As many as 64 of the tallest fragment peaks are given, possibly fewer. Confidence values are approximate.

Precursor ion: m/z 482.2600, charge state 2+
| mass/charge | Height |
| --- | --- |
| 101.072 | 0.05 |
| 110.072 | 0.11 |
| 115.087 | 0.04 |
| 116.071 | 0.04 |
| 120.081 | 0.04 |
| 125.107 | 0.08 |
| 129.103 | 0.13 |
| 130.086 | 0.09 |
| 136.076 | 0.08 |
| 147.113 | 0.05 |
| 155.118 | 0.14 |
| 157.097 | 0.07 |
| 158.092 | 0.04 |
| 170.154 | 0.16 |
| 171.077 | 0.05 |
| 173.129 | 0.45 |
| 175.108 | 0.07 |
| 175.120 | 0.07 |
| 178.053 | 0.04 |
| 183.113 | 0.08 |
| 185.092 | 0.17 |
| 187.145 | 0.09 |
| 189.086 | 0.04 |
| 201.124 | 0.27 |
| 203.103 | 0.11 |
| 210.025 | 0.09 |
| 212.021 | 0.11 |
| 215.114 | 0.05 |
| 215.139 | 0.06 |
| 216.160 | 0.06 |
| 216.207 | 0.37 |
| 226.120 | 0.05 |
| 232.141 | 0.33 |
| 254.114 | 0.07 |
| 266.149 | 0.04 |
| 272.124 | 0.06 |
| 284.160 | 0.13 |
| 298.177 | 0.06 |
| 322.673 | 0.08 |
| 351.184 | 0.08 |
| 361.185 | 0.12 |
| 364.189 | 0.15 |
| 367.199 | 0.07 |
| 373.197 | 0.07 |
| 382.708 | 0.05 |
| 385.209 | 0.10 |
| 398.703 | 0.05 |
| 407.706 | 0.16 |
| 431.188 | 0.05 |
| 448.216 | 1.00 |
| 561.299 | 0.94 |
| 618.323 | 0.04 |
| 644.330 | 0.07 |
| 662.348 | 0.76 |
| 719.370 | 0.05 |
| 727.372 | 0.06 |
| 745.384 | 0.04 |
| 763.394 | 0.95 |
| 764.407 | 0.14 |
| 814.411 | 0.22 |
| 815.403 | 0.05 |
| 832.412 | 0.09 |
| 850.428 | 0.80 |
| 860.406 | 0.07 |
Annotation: 158.092 [y1-NH3+] | 171.077 [int(ST-H2O)] | 173.129 [a2+] | 175.108 [int(TT-CO)] | 175.120 [y1+] | 183.113 [b2-H2O+] | 185.092 [int(TT-H2O)] | 187.145 [int(TL-CO)] | 189.086 [int(ST)] | 201.124 [b2+] | 203.103 [int(TT)] | 215.114 [y2-NH3+] | 215.139 [int(TL)] | 232.141 [y2+] | 284.160 [b3-H2O+] | 322.673 [y6-H2O++] | 361.185 [y3+] | 373.197 [y7-H2O++] | 385.209 [b4-H2O+] | 431.188 [y4-NH3+] | 448.216 [y4+] | 561.299 [y5+] | 662.348 [y6+] | 745.384 [y7-H2O+] | 763.394 [y7+] | 832.412 [y8-H2O+] | 850.428 [y8+]
Peptide: LSTTLSEGR
Posterior probability: 99%
Modified residues: none | Molecular formula: C39H70N12O16 | Bonds covered: 8 of 8 | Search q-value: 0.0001

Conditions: The proteins were cleaved with trypsin. Fragmentation by HCD; spectra measured on Q Exactive.